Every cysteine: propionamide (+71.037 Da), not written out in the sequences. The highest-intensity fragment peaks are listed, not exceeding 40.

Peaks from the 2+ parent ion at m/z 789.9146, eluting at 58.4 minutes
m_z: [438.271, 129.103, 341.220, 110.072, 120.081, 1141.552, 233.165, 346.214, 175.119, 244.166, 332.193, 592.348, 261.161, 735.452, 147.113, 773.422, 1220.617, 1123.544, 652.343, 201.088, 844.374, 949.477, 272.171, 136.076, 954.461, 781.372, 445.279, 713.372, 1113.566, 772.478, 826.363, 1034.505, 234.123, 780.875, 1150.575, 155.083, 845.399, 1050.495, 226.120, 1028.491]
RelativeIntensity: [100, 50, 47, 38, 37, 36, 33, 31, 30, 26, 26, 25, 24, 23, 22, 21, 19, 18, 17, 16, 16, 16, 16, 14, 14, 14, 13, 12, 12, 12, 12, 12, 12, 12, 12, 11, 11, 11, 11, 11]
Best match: FLETESHPSIPPPK (confidence 90%)
Modified residues: none; Molecular formula: C73H111N17O22; Precursor error: +3.6 ppm; From protein: Thyroid receptor-interacting protein 11 (TRIP11, Q15643); Location: 1867-1880
What each peak is: 110.07 (immonium H), 120.08 (immonium F), 129.10 (y1-18), 147.11 (y1), 233.17 (a2), 244.17 (y2), 261.16 (b2), 341.22 (y3), 438.27 (y4), 1113.57 (a10), 1123.54 (b10-18), 1141.55 (b10)

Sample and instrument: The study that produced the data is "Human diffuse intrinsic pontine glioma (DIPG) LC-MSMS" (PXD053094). Sample organism: Homo sapiens. Conditions of this sample: material: anti-Flag immunoprecipitate from whole-cell lysate; extract: Flag affinity pull-down, SDS-PAGE gel bands. Protein cleavage by trypsin. Measured on Q Exactive HF (HCD).